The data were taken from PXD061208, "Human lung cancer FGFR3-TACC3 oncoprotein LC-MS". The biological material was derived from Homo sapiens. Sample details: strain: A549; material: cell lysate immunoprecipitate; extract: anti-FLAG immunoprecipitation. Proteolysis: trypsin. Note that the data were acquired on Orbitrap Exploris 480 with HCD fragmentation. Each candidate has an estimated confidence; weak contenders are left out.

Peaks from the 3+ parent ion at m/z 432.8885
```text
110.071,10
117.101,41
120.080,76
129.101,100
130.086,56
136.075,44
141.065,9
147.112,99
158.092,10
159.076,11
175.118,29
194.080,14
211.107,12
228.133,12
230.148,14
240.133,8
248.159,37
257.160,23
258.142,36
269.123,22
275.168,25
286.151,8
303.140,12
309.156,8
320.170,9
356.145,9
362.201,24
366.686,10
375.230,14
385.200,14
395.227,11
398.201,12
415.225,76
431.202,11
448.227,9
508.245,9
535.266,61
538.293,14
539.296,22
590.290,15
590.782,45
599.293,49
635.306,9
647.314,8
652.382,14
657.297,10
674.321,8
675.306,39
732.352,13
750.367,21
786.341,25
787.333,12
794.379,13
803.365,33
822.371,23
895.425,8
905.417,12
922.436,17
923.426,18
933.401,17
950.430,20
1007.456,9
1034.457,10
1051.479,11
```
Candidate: VQYRPEEFTK - very strong
Calculated monoisotopic mass: 1295.6510 Da
Explained intensity: 47%
Organism: Homo sapiens
Fragment ions:
Imm-F	120.080
y1-H2O	129.101
y1-NH3	130.086
Imm-Y	136.075
y1	147.112
b2-NH3	211.107
b2	228.133
y2-H2O	230.148
y2	248.159
int. PEE	356.145
y3	395.227
int. QYR	448.227
y8(2+)	535.266
y9-H2O(2+)	590.290
y9-NH3(2+)	590.782
y9(2+)	599.293
y5-H2O	635.306
y6-H2O	732.352
y6	750.367